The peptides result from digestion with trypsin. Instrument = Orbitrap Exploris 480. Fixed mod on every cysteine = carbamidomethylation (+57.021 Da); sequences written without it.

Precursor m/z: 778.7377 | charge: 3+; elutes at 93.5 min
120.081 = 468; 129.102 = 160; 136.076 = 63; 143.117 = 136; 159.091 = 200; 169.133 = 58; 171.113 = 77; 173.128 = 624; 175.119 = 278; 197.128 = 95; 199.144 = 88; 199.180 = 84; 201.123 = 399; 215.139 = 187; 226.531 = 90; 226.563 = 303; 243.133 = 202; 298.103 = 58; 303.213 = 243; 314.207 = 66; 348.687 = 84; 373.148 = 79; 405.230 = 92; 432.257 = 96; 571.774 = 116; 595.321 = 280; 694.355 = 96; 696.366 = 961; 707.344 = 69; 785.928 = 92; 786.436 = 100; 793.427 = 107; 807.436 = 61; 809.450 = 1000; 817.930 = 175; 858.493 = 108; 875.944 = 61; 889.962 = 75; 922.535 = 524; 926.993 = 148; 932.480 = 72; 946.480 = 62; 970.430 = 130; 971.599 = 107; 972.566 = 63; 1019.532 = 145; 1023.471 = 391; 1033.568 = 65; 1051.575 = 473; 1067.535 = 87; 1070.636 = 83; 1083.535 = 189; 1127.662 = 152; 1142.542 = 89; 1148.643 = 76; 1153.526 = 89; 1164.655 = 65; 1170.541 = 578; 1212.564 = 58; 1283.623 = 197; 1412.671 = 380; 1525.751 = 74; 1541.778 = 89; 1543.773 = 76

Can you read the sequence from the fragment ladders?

The precursor ion at m/z 778.7377 carries charge 3+, so its neutral mass is 2333.191 Da.

y ladder, starting at 19.018 for water plus a proton, read from the C-terminus:
y1 175.119: +156.101 = R
y2 303.213: +128.094 = K
y3 432.257: +129.044 = E
y4 595.321: +163.064 = Y
y5 696.366: +101.045 = T
y6 809.450: +113.084 = L/I
y7 922.535: +113.085 = L/I
y8 1051.575: +129.040 = E
y9 1164.655: +113.080 = L/I
y(n) 1541.778: +377.123 = an open gap
MH+ exceeds the last y ion by 792.42, corresponding to an open gap

b series | from N-terminus | start H+ (1.007):
b2 201.123: +200.116 = a gap, perhaps L/I + S, or T + V
b3 314.207: +113.084 = L/I
b(n) 694.355: +380.148 = an open gap
b(n) 1023.471: +329.116 = an open gap
b(n) 1170.541: +147.070 = F
b(n) 1283.623: +113.082 = L/I
b(n) 1412.671: +129.048 = E
b(n) 1525.751: +113.080 = L/I

From b 694.355, y 1541.778 and the neutral mass: 99.07 = V
From b 1023.471, y 1541.778 and the neutral mass: 230.04 = maybe D + D

Result: [200.116]L[380.148]V[230.04]FLELLTYEKR, incomplete where a mass is shown. I and L are not distinguished.

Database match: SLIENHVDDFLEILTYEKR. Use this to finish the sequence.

Gap 200.116 -> SL (200.116)
Gap 380.148 -> ENH (380.144)
Gap 230.04 -> DD (230.054)
The whole peptide comes to 2333.190 Da, against 2333.191 measured.

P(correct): 0.99
Ion assignments:
120.081	immonium F
136.076	immonium Y
173.128	a2
175.119	y1
197.128	int. LT-H2O
201.123	b2
215.139	int. LT
243.133	int. IE
303.213	y2
314.207	b3
348.687	y5(2+)
405.230	y6(2+)
432.257	y3
595.321	y4
694.355	b6
696.366	y5
809.450	y6
922.535	y7
946.480	y15(2+)
1023.471	b9
1033.568	y8-H2O
1051.575	y8
1067.535	y17(2+)
1142.542	a10
1164.655	y9
1170.541	b10
1283.623	b11
1412.671	b12
1525.751	b13
1541.778	y12